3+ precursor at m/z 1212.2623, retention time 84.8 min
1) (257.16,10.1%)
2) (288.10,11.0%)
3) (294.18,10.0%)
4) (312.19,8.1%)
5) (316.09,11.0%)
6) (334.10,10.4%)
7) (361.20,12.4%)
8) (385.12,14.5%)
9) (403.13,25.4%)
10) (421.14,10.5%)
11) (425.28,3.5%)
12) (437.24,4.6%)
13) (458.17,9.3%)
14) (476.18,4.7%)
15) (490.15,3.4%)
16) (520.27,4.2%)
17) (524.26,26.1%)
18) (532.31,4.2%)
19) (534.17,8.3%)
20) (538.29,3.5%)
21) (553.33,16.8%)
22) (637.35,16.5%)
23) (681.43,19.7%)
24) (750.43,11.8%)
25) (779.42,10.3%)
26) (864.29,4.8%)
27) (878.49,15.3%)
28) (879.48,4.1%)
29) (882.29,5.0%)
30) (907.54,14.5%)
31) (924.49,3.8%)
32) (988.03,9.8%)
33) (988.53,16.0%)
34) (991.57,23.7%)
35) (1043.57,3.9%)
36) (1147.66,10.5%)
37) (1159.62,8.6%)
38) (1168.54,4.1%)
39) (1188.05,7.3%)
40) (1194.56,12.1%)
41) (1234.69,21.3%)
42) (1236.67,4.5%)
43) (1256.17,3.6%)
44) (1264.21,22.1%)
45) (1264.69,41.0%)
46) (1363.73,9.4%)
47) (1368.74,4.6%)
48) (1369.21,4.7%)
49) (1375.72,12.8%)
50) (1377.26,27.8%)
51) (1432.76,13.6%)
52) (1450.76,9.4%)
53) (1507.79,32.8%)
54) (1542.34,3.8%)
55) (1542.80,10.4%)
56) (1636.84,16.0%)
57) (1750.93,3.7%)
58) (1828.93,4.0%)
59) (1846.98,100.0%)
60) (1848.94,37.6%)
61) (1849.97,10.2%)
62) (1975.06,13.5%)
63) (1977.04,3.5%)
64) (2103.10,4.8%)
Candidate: DMSSMSDQPEPLTLQKPIEGSESGVLQLIYWR
Estimated probability: 0.99
Mods: none; Molecular formula: C159H252N40O53S2; Theoretical neutral mass: 3633.7695 Da; Precursor error: -1.2 ppm; Cleavages seen: 20 of 31; Protein: Reticulon-like protein (DPMN_095637, A0A9D4L6V8); Observed mass: 3633.765 Da; Residues the ladder does not order: D1-S3, S6-Q8, P9-E10, P11-L14, P17-I18, G24-V25, W31-R32
Marked peaks: int. QK 257.16, int. PLT-H2O 294.18, int. PLT 312.19, b3-H2O 316.09, b3 334.10, y2 361.20, b4-H2O 403.13, b4 421.14, int. PLTL 425.28, int. PEPL 437.24, y3 524.26, b5-H2O 534.17, int. PEPLT 538.29, int. PLTLQ 553.33, y4 637.35, int. PLTLQK 681.43, y5 750.43, b8-H2O 864.29, y6 878.49, b8 882.29, y17^2 988.03, y17^2 iso1 988.53, y7 991.57, y18-NH3^2 1043.57, y9 1147.66, y10 1234.69, y22^2 1264.21, y11 1363.73, y24-NH3^2 1368.74, y24^2 1377.26, y12-H2O 1432.76, y12 1450.76, y13 1507.79, y27^2 1542.34, y14 1636.84, y16-H2O 1828.93, y16 1846.98, y17 1975.06, y18 2103.10

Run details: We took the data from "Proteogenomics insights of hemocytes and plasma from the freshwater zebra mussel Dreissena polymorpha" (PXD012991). Origin (species): Dreissena polymorpha. Protease: trypsin. The instrument was Q Exactive.